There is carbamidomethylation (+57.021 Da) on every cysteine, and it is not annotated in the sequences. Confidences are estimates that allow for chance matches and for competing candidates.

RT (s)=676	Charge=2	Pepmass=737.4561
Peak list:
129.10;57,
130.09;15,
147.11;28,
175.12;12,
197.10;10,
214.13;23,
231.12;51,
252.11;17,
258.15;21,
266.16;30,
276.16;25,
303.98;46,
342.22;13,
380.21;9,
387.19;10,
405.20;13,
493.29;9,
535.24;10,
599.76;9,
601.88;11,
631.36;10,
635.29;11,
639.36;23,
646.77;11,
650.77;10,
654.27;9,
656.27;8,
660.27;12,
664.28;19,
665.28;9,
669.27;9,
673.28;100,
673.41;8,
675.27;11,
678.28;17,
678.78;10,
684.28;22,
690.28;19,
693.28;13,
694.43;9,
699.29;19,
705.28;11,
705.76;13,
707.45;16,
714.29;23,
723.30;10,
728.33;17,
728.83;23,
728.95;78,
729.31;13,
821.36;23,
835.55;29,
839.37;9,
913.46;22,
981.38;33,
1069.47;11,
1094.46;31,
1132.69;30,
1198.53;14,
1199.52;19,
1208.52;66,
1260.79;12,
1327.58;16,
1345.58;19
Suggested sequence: GRKPAEKPLPKPR - firm
Theoretical neutral mass: 1472.8940 Da
Backbone bonds with an ion: 6 of 12
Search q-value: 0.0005
Measured neutral mass: 1472.898 Da
Residues the ladder does not order: G1-R2, P4-E6, P8-K11
Peaks accounted for:
- 175.12: y_1
- 197.10: b_2-NH3
- 214.13: b_2
- 342.22: b_3
- 493.29: b_5-NH3
- 601.88: b_11(2+)
- 639.36: b_6
- 707.45: y_6
- 728.95: precursor-NH3(2+)
- 835.55: y_7
- 1132.69: y_10
- 1260.79: y_11
Likely interfering peptide: KHNLCGETEEEK (2+), giving y_1 147.11, b_2 266.16, y_2 276.16, b_3 380.21, y_3 405.20, y_5 635.29, y_7 821.36, b_9 1069.47, y_9 1094.46, b_10 1198.53, y_10 1208.52, y_11 1345.58

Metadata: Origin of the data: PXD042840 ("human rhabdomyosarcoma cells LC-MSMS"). organism=Homo sapiens. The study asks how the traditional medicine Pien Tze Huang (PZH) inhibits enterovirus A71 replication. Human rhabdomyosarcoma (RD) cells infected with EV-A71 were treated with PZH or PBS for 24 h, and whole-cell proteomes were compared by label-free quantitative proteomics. Conditions of this sample: strain: RD cell line; EV-A71 strain H; material: cells; medium: DMEM with 2% FBS; treatment: EV-A71 infection + vehicle (PBS); dose: MOI 0.01; time: 24 h. The proteins underwent trypsin digestion. Which instrument and fragmentation? Q Exactive HF and HCD.